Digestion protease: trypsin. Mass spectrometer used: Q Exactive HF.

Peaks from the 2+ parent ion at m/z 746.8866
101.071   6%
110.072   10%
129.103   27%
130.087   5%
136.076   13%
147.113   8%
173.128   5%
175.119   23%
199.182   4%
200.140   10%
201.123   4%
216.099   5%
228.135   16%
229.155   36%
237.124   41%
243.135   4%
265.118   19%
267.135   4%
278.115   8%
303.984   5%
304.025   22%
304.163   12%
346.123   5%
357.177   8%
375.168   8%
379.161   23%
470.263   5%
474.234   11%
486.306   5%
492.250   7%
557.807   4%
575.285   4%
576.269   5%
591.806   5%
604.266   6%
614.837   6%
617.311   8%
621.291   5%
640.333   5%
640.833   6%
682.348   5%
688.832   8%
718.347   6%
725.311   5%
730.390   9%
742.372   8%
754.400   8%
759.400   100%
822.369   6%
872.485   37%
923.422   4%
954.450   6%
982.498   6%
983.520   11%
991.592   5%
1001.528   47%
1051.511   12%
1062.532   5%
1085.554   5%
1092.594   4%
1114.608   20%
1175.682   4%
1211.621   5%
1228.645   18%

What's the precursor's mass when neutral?
1491.759 Da, i.e. (m/z − 1.00728) × 2.

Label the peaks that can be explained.
175.119,y1
304.163,y2
759.400,y6
872.485,y7
1001.528,y8
1114.608,y9
557.807,y9^2
1228.645,y10
614.837,y10^2
265.118,b2
379.161,b3
492.250,b4
621.291,b5
742.372,y6-NH3
983.520,y8-H2O
1211.621,y10-NH3
474.234,b4-H2O
604.266,b5-NH3
237.124,a2
200.140,internal NL-CO
228.135,internal NL
243.135,internal LE
278.115,internal YN
357.177,internal NLE
470.263,internal NLEI
136.076,imm. Y

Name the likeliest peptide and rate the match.
TYNLEIPTKEER
P(correct): 99%

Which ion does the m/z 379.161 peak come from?
At m/z 379.161 the ion is b3, which denotes the first 3 residues (TYN), charge 1+.

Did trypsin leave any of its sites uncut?
1 altogether: after K9.

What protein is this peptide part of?
Magnesium transport protein CorA (corA, A0ABN0BCX2), residues 52 to 63.

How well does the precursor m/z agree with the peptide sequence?
The m/z calculates to 746.8857, so the error is +1.2 ppm.